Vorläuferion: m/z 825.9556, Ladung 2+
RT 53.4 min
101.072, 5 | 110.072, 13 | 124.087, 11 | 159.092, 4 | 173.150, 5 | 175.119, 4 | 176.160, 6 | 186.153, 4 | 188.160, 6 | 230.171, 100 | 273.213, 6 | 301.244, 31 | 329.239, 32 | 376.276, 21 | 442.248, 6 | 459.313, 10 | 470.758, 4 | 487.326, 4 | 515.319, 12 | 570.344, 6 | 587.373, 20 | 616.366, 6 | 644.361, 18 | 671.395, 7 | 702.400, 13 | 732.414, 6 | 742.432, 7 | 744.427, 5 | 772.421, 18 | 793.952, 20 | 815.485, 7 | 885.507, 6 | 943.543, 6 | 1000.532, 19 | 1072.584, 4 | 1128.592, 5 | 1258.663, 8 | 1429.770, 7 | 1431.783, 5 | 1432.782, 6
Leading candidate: (+229.16)-VWEQIDQM(+15.99)K(+229.16) (high, 99%)
PTMs: a TMT 6/10/11-plex tag on the N-terminus, oxidation on M8 and a TMT 6/10/11-plex tag on K9; Formula: C68[13C]8H121N15[15N]2O21S; Precursor error: +6.9 ppm; Matched intensity: 77%; Cleavages seen: 8 of 8; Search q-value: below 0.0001; From protein: Cytoplasmic dynein 1 heavy chain 1 (Dync1h1, Q9JHU4); Position in protein: 1337-1345; Residues whose order the peaks leave open: none
Peak assignments:
immonium Q	101.072
immonium W	159.092
intact tag	230.171
a1	301.244
b1	329.239
y1	376.276
y2-CH4SO	459.313
a2	487.326
b2	515.319
y3-CH4SO	587.373
a3	616.366
b3	644.361
y4-CH4SO	702.400
a4	744.427
b4	772.421
parent-CH4SO++	793.952
y5-CH4SO	815.485
b5	885.507
y6-CH4SO	943.543
b6	1000.532
y7-CH4SO	1072.584
b7	1128.592
y8-CH4SO	1258.663

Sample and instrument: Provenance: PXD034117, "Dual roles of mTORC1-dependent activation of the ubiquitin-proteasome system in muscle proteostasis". Biological source: Mus musculus. Experimental condition: material: skeletal muscle. Cleaved with trypsin. MS/MS acquired on Q Exactive HF.